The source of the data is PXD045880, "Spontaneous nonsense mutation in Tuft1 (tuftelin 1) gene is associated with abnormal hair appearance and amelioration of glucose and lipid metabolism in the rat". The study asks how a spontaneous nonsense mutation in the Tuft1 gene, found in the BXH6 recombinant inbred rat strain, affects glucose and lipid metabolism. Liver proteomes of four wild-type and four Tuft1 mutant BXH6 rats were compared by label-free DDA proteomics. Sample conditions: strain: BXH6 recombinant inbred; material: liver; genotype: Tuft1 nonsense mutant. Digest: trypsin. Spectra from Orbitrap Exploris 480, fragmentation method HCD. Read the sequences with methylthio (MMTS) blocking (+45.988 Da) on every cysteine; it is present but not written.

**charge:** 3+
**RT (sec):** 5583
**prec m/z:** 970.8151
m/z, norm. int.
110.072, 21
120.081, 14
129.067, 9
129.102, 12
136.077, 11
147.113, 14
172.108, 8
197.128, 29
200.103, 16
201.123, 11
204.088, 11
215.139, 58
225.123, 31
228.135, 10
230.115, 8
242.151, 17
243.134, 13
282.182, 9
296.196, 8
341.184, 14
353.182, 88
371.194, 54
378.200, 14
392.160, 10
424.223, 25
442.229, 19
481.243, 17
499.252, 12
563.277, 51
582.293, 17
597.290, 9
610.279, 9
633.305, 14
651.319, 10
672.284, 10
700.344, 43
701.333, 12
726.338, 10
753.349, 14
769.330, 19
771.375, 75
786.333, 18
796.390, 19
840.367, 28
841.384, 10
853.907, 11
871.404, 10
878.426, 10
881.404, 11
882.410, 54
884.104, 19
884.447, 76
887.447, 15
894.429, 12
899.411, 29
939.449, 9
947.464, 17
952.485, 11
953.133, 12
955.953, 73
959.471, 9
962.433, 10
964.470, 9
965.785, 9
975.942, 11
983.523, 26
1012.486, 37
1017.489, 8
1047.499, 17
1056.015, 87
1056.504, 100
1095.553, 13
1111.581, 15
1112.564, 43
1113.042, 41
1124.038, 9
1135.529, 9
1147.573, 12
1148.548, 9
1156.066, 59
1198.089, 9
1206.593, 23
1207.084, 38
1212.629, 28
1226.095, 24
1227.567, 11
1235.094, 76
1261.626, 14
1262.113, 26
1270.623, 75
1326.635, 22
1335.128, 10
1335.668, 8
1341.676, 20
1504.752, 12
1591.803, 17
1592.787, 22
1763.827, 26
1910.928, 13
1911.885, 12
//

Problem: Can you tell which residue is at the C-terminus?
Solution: K = lysine.

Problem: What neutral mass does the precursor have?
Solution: Neutral mass = 3 × (m/z − 1.00728) = 2909.423 Da.

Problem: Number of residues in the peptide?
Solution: Its length is 28 residues.

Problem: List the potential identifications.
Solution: {"ELQAGTSLSLFGDSYETQVIAHGQGSSK": 0.99}

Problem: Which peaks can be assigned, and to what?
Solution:
110.072	Imm-H
120.081	Imm-F
129.067	internal AG
129.102	y1-H2O
136.077	Imm-Y
147.113	y1
172.108	internal QA-CO
200.103	internal QA
201.123	internal SL
215.139	a2
225.123	b2-H2O
228.135	internal QV
230.115	internal TQ
242.151	internal LQ
243.134	b2
353.182	b3-H2O
371.194	b3
378.200	y4
424.223	b4-H2O
442.229	b4
481.243	b5-H2O
499.252	b5
563.277	y6
582.293	b6-H2O
700.344	y7
753.349	y8-H2O
771.375	y8
796.390	y15++
853.907	y16++
882.410	y17++
884.447	y9
887.447	b9
955.953	y18++
983.523	y10
1012.486	y19++
1047.499	y20-NH3++
1056.015	y20++
1111.581	y11
1112.564	y21++
1147.573	y22-NH3++
1156.066	y22++
1198.089	y23-NH3++
1206.593	y23++
1212.629	y12
1226.095	y24-H2O++
1235.094	y24++
1261.626	y25-H2O++
1262.113	y25-NH3++
1270.623	y25++
1341.676	y13
1504.752	y14
1763.827	y17

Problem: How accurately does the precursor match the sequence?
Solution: Expected m/z 970.8087; deviation +6.6 ppm.

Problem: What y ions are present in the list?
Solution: y1, y4, y6, y7, y8, y9, y10, y11, y12, y13, y14, y15, y16, y17, y18, y19, y20, y21, y22, y23, y24 and y25.

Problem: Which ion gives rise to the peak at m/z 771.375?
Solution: mz=771.375; ion=y8; description=the last 8 residues (AHGQGSSK), charge 1+

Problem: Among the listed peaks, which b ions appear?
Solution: b2, b3, b4, b5 and b9.